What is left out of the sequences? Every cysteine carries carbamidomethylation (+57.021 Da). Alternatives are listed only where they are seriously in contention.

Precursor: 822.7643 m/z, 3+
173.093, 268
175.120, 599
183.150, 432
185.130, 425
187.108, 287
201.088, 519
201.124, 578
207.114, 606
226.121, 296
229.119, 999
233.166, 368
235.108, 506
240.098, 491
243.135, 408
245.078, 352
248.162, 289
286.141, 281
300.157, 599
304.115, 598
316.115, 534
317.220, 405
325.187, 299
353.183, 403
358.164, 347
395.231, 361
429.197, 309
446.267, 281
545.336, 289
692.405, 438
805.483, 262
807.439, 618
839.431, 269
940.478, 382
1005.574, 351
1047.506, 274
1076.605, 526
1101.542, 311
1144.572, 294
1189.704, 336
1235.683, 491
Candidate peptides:
- TSDVAGDGTTTATVLAEAIFVEGLK	90%
Calculated monoisotopic mass: 2465.2537 Da
Precursor mass error: +7.0 ppm
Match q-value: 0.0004
Measured neutral mass: 2465.271 Da
Order not fixed by the main ion series: T1-D3, V4-V14, E17-A18, G23-K25
Ions assigned:
286.141: DVA internal
300.157: EGL internal
304.115: b3
317.220: y3
446.267: y4
545.336: y5
692.405: y6
805.483: y7
1005.574: y9
1076.605: y10
1189.704: y11

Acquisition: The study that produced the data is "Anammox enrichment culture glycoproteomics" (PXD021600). Organisms in this study: Candidatus Kuenenia stuttgartensis and Candidatus Brocadia sapporoensis. Sample conditions: material: enrichment culture biomass. Proteins were subjected to digestion with trypsin. MS instrument: Q Exactive | fragmentation: HCD.